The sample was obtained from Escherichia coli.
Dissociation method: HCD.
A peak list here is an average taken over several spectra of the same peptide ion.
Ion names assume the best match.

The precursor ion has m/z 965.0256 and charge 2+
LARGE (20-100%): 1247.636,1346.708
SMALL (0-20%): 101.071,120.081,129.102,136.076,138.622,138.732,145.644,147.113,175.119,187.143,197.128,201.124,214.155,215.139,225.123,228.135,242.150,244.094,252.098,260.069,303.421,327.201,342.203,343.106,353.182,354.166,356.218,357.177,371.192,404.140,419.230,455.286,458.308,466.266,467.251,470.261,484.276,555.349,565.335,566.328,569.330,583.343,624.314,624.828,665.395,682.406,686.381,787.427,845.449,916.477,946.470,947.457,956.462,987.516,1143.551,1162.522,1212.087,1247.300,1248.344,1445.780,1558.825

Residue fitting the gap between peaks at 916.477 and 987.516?
The interval measures 71.039 and matches alanine (A), residue mass 71.037.

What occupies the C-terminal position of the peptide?
Residue: arginine (R).

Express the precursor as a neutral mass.
Take the m/z, subtract 1.00728, multiply what remains by 2, and you get 1928.037 Da.

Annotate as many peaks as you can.
175.119 y(1)+ +R | 458.308 y(4)+ +LVA | 845.449 y(9)+ | 916.477 y(10)+ +A | 987.516 y(11)+ +A | 1247.636 y(13)+ +PY | 624.314 y(13)++ | 1346.708 y(14)+ +V | 1445.780 y(15)+ +V | 242.150 b(2)+ +QI | 371.192 b(3)+ +E | 484.276 b(4)+ +L | 583.343 b(5)+ +V | 682.406 b(6)+ +V | 225.123 b(2)-NH3+ | 353.182 b(3)-H2O+ | 354.166 b(3)-NH3+ | 466.266 b(4)-H2O+ | 467.251 b(4)-NH3+ | 565.335 b(5)-H2O+ | 566.328 b(5)-NH3+ | 665.395 b(6)-NH3+ | 101.071 a(1)+ | 214.155 a(2)+ | 555.349 a(5)+ | 197.128 int(VP) | 342.203 int(ELV) | 356.218 int(IEL) | 455.286 int(IELV) | 136.076 Y immonium

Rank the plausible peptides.
1) QIELVVPYAAGGGTDLVAR: 0.99

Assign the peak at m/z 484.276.
m/z 484.276 represents b(4)+, namely the first 4 residues (QIEL), charge 1+.

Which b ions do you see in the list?
b2, b3, b4, b5 and b6.

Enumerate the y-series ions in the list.
y1, y4, y9, y10, y11, y13, y14 and y15.